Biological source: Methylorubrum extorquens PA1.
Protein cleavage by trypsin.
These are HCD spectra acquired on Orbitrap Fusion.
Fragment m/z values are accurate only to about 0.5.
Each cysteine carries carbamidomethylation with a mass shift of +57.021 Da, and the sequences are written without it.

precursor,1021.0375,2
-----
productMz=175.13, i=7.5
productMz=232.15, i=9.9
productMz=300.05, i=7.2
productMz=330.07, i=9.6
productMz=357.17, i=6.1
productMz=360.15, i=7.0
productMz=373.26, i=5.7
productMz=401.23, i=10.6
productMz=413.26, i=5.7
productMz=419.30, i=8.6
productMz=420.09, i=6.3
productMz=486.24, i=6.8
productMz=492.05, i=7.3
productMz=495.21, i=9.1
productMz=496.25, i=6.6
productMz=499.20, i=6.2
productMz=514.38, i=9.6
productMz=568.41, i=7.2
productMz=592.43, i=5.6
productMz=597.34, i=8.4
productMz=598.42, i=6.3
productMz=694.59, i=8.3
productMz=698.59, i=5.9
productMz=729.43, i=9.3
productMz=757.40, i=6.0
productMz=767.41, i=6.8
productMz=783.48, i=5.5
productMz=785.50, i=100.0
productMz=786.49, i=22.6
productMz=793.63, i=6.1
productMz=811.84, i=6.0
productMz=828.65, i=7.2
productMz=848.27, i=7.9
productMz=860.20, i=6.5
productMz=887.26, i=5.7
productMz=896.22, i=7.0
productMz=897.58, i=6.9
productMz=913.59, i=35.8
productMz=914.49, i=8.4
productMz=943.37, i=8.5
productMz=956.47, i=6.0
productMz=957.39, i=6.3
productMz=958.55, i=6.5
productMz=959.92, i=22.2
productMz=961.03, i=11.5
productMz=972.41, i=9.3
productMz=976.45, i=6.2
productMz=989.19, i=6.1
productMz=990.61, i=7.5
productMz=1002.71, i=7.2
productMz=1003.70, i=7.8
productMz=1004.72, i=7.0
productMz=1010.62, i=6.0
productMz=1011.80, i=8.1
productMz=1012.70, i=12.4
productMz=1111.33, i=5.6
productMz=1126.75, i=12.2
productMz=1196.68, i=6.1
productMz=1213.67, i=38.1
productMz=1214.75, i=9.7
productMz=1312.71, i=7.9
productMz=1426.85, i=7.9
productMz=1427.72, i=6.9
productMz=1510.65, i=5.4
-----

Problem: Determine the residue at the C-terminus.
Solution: R = arginine.

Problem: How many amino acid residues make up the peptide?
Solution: The peptide is 20 residues long.

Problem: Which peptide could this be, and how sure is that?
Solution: LTDALTNVSNVQPGGTIQGR, probability 99%

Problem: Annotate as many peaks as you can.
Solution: [(175.13, "y1"), (232.15, "y2"), (330.07, "b3"), (360.15, "y3"), (373.26, "a4"), (401.23, "b4"), (514.38, "b5"), (597.34, "b6-H2O"), (729.43, "b7"), (767.41, "y8-H2O"), (785.50, "y8"), (786.49, "y8 isotope"), (828.65, "b8"), (897.58, "b9-H2O"), (913.59, "y9"), (914.49, "y9 isotope"), (1126.75, "y11"), (1196.68, "y12-NH3"), (1213.67, "y12"), (1214.75, "y12 isotope"), (1312.71, "y13"), (1426.85, "y14"), (1427.72, "y14 isotope")]

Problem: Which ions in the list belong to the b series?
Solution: b3, b4, b5, b7 and b8.

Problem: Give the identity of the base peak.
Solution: The peak at m/z 785.50 is the ion y8, which here means the last 8 residues (PGGTIQGR), charge 1+.

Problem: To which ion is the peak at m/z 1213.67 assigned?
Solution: m/z 1213.67 is labelled y12, which refers to the last 12 residues (SNVQPGGTIQGR), charge 1+.

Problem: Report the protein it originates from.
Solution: TonB-dependent receptor (BK022_10175, A0A1S1P9W3), residues 107 to 126 (shared; other genes: 2).